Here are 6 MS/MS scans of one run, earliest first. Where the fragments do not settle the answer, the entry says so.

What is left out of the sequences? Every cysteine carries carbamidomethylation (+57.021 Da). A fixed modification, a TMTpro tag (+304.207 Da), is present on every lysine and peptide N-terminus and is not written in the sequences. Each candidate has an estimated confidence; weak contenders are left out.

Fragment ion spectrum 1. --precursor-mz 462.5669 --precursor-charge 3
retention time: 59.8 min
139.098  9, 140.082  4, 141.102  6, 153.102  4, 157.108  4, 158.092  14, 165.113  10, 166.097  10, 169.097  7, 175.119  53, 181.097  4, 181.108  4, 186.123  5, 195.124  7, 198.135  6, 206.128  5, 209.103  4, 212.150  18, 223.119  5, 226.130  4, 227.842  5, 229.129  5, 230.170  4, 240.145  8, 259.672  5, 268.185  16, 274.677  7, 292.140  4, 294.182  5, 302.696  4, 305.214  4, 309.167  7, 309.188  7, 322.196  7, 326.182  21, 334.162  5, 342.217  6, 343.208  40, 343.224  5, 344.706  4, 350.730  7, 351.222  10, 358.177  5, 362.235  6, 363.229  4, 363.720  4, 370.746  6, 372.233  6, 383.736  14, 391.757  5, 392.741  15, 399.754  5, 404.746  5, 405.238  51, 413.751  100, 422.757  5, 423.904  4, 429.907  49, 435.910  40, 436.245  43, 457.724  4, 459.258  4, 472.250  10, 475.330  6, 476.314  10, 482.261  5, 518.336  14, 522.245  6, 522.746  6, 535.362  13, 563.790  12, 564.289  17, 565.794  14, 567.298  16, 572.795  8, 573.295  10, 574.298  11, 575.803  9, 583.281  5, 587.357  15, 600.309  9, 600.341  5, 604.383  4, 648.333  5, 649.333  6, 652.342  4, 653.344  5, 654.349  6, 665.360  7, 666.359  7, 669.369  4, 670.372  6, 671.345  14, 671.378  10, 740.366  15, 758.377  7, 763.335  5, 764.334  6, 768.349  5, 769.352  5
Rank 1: SRS(ph)AQEPAR
Confidence: medium, 80%
Could also be: S(ph)RSAQEPAR (very low, 15%)
The site of the modification is ambiguous.
Peak labels for the first candidate: y1 = 175.119, y3 = 343.208, y4 = 472.250, y5 = 600.309, y6 = 671.345, b2²⁺ = 274.677, b3²⁺ = 358.177, b5²⁺ = 457.724, b6²⁺ = 522.245, y1-H2O = 157.108, y1-NH3 = 158.092, y2-NH3 = 229.129, y3-NH3 = 326.182, y5-NH3 = 583.281, y7-H3PO4 = 740.366, b3-H3PO4²⁺ = 309.188, b4-NH3 = 769.352, b4-H3PO4²⁺ = 344.706, p-H3PO4³⁺ = 429.907, whole tag = 305.214, b6²⁺ 13C = 522.746

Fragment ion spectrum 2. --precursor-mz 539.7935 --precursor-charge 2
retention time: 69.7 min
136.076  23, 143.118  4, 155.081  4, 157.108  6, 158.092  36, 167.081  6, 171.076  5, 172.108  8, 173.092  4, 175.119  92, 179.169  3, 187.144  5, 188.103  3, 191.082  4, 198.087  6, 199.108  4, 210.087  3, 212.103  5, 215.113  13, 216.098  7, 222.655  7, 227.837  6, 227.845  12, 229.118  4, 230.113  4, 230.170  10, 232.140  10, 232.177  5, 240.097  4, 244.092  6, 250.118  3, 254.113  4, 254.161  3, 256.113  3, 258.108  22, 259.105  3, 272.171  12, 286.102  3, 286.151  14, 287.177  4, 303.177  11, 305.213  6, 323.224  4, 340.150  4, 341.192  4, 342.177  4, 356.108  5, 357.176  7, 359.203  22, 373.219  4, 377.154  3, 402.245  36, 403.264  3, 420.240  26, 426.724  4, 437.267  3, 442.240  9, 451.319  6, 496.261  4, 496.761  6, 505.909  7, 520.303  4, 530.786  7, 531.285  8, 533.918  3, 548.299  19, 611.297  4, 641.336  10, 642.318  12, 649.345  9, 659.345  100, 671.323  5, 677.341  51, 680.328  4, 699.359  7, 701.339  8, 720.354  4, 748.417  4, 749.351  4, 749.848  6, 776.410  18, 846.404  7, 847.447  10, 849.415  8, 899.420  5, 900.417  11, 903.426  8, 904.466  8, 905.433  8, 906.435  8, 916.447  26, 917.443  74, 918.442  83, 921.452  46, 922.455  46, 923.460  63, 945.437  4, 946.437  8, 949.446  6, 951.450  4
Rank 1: DQEVAGR
Confidence: high, 99%
Peak labels: y1 = 175.119, y2 = 232.140, y3 = 303.177, y4 = 402.245, y5 = 531.285, y6 = 659.345, b1 = 420.240, b2 = 548.299, b3 = 677.341, b4 = 776.410, b5 = 847.447, b6 = 904.466, y1-H2O = 157.108, y1-NH3 = 158.092, y2-NH3 = 215.113, y3-NH3 = 286.151, y6-H2O = 641.336, y6-NH3 = 642.318, a2 = 520.303, a3 = 649.345, a4 = 748.417, p-H2O²⁺ = 530.786, internal-QEV = 357.176, whole tag = 305.213

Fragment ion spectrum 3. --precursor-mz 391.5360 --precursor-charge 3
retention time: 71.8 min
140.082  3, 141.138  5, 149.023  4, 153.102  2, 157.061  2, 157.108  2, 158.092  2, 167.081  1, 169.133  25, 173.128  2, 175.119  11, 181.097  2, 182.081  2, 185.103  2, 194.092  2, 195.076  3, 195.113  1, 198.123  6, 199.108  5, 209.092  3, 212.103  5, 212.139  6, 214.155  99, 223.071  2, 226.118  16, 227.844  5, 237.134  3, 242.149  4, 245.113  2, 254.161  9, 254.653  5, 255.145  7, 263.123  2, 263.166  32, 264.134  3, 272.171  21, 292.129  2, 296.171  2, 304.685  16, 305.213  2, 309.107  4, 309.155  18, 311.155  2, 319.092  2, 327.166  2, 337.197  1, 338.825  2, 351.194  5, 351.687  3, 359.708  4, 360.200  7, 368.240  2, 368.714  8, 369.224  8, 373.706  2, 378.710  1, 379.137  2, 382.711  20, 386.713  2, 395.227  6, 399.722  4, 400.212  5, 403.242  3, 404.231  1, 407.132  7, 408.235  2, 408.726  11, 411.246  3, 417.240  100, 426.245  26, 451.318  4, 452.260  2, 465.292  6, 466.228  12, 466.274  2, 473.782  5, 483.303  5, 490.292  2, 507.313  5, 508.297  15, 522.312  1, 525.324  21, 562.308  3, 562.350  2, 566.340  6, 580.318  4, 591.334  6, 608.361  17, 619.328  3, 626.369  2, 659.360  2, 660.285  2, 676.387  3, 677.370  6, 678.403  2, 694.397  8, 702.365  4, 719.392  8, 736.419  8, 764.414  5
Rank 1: AVDSSSM(ox)R
Confidence: medium, 80%
Peak labels: y1 = 175.119, y5²⁺ = 292.129, b4 = 677.370, b5 = 764.414, y1-H2O = 157.108, y1-NH3 = 158.092, b4-H2O = 659.360, a3 = 562.350, a5 = 736.419, whole tag = 305.213

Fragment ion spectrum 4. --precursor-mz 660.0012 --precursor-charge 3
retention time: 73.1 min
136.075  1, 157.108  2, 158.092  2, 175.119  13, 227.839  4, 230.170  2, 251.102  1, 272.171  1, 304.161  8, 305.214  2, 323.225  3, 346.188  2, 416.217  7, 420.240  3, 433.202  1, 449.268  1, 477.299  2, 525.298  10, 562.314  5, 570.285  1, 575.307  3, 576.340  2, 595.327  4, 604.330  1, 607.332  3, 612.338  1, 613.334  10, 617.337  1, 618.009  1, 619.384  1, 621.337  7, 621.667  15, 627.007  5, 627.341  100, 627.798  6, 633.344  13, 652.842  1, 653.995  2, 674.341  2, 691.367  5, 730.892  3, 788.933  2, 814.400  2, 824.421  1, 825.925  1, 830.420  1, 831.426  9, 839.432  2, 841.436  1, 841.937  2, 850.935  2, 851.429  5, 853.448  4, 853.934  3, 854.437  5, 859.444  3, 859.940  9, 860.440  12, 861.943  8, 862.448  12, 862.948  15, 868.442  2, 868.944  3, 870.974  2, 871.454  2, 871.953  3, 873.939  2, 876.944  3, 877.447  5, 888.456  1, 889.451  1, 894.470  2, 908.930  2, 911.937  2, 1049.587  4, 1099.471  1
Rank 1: DRDAS(ph)PSKEER
Confidence: high, 99%
Peak labels: y1 = 175.119, y2 = 304.161, y3 = 433.202, y6 = 1049.587, y6²⁺ = 525.298, b1 = 420.240, b2 = 576.340, b3 = 691.367, b3²⁺ = 346.188, y1-H2O = 157.108, y1-NH3 = 158.092, y8-H3PO4²⁺ = 595.327, y9-H3PO4²⁺ = 652.842, y10-H3PO4²⁺ = 730.892, b3-NH3 = 674.341, b5-H3PO4 = 831.426, b5-H3PO4²⁺ = 416.217, b9-H3PO4²⁺ = 788.933, b10-H3PO4²⁺ = 853.448, p-H3PO4³⁺ = 627.341, p-H2O³⁺ = 653.995, whole tag = 305.214

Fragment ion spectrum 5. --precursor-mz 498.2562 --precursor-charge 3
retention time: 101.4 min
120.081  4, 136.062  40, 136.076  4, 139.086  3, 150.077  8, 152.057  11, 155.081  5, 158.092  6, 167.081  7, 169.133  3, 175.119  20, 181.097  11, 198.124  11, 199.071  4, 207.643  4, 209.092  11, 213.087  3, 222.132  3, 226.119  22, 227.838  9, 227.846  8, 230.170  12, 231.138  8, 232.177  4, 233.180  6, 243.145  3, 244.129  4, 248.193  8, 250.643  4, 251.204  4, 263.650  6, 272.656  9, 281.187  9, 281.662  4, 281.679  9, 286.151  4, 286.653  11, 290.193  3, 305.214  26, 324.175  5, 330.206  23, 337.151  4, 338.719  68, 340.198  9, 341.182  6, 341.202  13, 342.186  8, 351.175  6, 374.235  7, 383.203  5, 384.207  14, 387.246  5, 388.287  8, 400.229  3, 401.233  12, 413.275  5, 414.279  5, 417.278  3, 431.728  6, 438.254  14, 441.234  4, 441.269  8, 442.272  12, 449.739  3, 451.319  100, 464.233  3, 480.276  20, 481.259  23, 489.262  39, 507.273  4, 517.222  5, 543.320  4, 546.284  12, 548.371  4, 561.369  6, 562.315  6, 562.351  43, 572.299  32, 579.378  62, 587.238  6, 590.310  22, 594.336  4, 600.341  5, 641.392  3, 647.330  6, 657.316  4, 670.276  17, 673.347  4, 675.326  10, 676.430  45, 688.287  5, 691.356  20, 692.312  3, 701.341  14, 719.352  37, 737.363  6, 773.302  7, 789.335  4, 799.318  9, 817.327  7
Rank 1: S(ph)DTEPQK
Confidence: fairly high, 90%
Peak labels: y1 = 451.319, y2 = 579.378, y2²⁺ = 290.193, y3 = 676.430, y3²⁺ = 338.719, b2 = 587.238, b3 = 688.287, b4 = 817.327, y2-H2O = 561.369, y2-NH3 = 562.351, y2-NH3²⁺ = 281.679, y3-NH3²⁺ = 330.206, b2-H3PO4 = 489.262, b3-H3PO4 = 590.310, b3-H2O = 670.276, b4-H3PO4 = 719.352, b4-H2O = 799.318, a4 = 789.335, internal-PQ-CO = 198.124, internal-PQ = 226.119, whole tag = 305.214

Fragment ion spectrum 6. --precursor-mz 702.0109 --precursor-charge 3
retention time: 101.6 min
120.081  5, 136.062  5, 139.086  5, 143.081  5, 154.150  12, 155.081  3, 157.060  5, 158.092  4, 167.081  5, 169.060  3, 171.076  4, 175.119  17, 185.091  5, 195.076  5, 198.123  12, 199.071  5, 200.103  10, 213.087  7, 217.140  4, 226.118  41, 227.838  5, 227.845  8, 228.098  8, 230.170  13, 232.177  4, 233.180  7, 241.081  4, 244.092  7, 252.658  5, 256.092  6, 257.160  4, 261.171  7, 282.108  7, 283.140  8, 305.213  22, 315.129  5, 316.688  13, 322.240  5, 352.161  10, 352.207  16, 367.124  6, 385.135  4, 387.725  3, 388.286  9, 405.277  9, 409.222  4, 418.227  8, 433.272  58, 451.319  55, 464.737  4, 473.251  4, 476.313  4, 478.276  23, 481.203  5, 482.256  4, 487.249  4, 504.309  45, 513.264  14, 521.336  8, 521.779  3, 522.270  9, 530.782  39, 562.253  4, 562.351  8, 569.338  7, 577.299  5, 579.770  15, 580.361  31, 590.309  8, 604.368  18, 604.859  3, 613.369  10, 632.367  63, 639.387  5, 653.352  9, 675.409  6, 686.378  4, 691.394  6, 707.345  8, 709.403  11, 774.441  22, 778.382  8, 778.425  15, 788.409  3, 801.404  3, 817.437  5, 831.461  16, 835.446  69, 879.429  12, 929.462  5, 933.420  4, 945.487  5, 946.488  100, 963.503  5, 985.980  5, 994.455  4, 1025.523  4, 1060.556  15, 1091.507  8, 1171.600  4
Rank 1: QAQAAGDPQGS(ph)EEK
Confidence: high, 99%
Peak labels: y1 = 451.319, y2 = 580.361, y3 = 709.403, y5 = 933.420, y7²⁺ = 579.770, b1 = 433.272, b2 = 504.309, b3 = 632.367, b5 = 774.441, b6 = 831.461, b7 = 946.488, b9 = 1171.600, y2-H2O = 562.351, y3-H2O = 691.394, y4-H3PO4 = 778.425, y5-H3PO4 = 835.446, y5-H3PO4²⁺ = 418.227, y6-H3PO4 = 963.503, y6-H3PO4²⁺ = 482.256, y7-H3PO4 = 1060.556, y7-H3PO4²⁺ = 530.782, b4-NH3 = 686.378, b7-NH3 = 929.462, b8-H2O = 1025.523, a1 = 405.277, a2 = 476.313, a3 = 604.368, internal-AA = 143.081, internal-DP-CO = 185.091, internal-PQ-CO = 198.123, internal-AQ = 200.103, internal-DP = 213.087, internal-PQ = 226.118, internal-AGD = 244.092, internal-PQG = 283.140, internal-AAGD = 315.129, whole tag = 305.213

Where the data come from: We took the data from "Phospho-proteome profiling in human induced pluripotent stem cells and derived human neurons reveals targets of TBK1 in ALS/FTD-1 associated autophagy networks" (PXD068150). The specimen is from Homo sapiens. The study identifies TBK1 phosphorylation targets linked to ALS/FTD by comparing isogenic induced pluripotent stem cell lines with different TBK1 genotypes, both as proliferating stem cells and as induced excitatory neurons. Samples were multiplexed with TMTpro 18-plex labels and analysed by phosphoproteomics normalised to protein abundance. Sample conditions: method: TMTpro 18-plex, Orbitrap HCD MS2. The sample was digested using trypsin. Fragmentation = HCD.